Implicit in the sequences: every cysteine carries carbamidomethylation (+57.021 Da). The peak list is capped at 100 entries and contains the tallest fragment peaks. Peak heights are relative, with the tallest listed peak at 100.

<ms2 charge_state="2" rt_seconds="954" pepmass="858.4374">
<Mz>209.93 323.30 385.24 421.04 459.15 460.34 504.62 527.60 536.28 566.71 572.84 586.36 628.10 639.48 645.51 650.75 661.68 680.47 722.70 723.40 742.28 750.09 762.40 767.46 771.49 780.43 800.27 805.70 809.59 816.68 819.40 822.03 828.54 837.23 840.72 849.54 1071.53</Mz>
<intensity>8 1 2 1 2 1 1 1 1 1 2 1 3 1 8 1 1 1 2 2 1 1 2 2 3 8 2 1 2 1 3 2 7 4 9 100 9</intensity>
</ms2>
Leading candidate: VRELESELDGEQRR
How sure: 90%
Mods: none
Precursor error: +0.2 ppm
Intensity explained: 60%
Bond coverage: 2 of 13
Organism: Caenorhabditis elegans
Observed mass: 1714.860 Da
Assignments: 645.51 y5; 1071.53 b9; 771.49 b13(2+); 849.54 precursor-H2O(2+)

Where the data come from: The sample was taken from Caenorhabditis elegans. Sample details: strain: N2; genotype: wild type; material: whole worms; time: young adult; extract: amyloid enrichment (water-recovered, NaCl-precipitated insoluble fraction). The peptides result from digestion with trypsin. Spectra were acquired by HCD fragmentation; the instrument was Orbitrap Fusion Lumos. The fragment scans are low resolution (about ±0.5 m/z).